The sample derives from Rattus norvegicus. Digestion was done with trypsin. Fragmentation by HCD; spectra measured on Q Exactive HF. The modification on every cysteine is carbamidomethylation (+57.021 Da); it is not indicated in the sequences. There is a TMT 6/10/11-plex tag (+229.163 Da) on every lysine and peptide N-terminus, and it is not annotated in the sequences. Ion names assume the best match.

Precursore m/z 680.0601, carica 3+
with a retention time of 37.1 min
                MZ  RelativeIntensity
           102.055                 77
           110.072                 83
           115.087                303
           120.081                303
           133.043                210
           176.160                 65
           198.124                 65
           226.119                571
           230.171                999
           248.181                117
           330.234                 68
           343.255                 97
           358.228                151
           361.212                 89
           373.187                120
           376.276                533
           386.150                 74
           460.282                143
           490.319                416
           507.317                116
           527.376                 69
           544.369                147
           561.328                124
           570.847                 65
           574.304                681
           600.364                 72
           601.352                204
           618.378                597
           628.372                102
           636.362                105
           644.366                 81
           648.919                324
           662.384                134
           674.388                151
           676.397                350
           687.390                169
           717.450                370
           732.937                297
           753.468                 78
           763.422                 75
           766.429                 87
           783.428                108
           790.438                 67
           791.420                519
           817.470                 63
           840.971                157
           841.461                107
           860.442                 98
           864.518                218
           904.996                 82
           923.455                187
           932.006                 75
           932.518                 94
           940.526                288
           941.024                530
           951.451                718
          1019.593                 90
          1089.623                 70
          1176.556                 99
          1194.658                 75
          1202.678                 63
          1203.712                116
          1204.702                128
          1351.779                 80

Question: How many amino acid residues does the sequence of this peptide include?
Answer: Length: 11 residues.

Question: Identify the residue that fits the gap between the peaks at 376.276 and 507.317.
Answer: gap=131.041; residue=methionine (M); residue mass=131.040

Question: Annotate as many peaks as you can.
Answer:
ion	m/z
y1	376.276
y2	507.317
y3	636.362
y4	783.428
y5²⁺	570.847
y7	1351.779
y7²⁺	676.397
y8²⁺	732.937
y10²⁺	840.971
b1	358.228
b3	574.304
b4	687.390
b7²⁺	628.372
b9²⁺	766.429
a1	330.234
precursor-NH3³⁺	674.388
imm. E	102.055
imm. F	120.081
intact tag	230.171

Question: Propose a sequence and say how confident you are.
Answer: QTDIPNKFEMK
Match confidence: 99%